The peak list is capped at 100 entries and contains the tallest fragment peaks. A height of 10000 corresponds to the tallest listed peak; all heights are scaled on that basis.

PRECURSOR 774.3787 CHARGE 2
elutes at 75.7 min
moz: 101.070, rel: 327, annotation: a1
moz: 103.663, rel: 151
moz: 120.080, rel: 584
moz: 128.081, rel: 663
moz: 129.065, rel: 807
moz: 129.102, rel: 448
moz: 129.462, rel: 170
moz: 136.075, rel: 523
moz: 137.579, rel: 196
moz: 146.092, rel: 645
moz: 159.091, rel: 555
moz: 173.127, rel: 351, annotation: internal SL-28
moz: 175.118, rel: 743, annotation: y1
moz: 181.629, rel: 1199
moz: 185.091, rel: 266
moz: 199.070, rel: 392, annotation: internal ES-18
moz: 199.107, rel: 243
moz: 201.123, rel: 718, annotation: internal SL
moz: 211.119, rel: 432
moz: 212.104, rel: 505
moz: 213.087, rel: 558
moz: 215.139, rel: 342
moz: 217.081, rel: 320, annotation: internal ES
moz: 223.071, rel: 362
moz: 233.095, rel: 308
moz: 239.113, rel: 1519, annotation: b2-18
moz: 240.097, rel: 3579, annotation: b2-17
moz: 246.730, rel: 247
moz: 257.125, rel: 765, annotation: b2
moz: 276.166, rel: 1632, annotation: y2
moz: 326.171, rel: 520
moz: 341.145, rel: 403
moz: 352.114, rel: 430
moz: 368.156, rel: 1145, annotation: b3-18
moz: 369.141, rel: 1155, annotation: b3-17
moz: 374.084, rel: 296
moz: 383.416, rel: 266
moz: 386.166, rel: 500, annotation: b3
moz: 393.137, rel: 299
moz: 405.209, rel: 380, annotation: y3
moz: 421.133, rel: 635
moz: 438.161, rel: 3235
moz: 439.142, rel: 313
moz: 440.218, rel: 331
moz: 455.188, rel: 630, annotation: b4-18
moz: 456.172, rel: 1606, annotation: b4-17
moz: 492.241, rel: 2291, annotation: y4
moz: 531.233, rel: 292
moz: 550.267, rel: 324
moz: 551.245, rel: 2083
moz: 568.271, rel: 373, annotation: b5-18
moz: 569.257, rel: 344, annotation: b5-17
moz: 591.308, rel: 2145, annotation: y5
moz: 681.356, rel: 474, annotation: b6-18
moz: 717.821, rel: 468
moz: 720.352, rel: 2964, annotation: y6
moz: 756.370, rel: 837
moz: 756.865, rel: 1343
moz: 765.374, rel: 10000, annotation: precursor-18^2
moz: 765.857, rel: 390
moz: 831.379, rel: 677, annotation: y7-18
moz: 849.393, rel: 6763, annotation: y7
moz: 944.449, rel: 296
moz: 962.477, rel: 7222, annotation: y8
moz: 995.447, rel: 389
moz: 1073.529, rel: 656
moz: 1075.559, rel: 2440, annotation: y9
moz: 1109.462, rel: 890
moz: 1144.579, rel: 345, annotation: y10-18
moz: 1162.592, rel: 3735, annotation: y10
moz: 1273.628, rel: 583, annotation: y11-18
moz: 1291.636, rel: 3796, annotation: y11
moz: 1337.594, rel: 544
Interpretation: QQESLLEEVSETR
Confidence: secure, 99%
Modified residues: none
Theoretical neutral mass: 1546.7475 Da
Mass error: -3.0 ppm
Bond coverage: 11 of 12
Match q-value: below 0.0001
Source protein: UPF0496 protein At3g28270 (At3g28270, Q9LHD9)
Taxon: Arabidopsis thaliana
Precursor neutral mass: 1546.743 Da

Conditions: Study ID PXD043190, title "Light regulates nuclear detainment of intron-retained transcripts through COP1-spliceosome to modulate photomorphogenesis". Taxon: Arabidopsis thaliana. The peptides come from proteins digested with trypsin. Instrument: Orbitrap Fusion; fragmentation: HCD.